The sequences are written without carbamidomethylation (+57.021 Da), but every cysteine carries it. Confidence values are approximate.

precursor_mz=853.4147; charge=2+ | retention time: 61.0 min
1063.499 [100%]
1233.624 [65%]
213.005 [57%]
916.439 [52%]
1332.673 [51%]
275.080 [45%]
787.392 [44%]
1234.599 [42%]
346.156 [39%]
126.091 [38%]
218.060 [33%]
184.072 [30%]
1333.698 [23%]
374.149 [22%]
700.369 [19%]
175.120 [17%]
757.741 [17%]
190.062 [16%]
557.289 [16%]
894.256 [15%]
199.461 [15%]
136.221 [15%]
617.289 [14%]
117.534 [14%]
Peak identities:
175.120,y1+
700.369,y6+
787.392,y7+
916.439,y8+
1063.499,y9+
1233.624,y10+
1332.673,y11+
218.060,b2+
275.080,b3+
374.149,b4+
190.062,a2+
346.156,a4+
126.091,imm K(ac)-NH3
Candidate: GCGVVK[+42.0106]FESPEVAER [0.99]
Modifications: acetylation on K6
Molecular formula: C73H116N20O25S
Mass error: +0.4 ppm
Matched intensity: 68%
Cleavages seen: 9 of 14
Protein: Heterogeneous nuclear ribonucleoprotein M (Hnrnpm, Q9D0E1)
Location: 692-706
Stretches of unproven order: G1-C2, P10-E14

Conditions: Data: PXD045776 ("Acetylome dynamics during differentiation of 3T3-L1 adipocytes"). Organism: Mus musculus. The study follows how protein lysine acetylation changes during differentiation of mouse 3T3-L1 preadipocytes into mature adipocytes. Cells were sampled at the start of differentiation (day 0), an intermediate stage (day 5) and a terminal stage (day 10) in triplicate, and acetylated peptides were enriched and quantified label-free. The protein sample was treated with trypsin for digestion. Spectra from Q Exactive HF.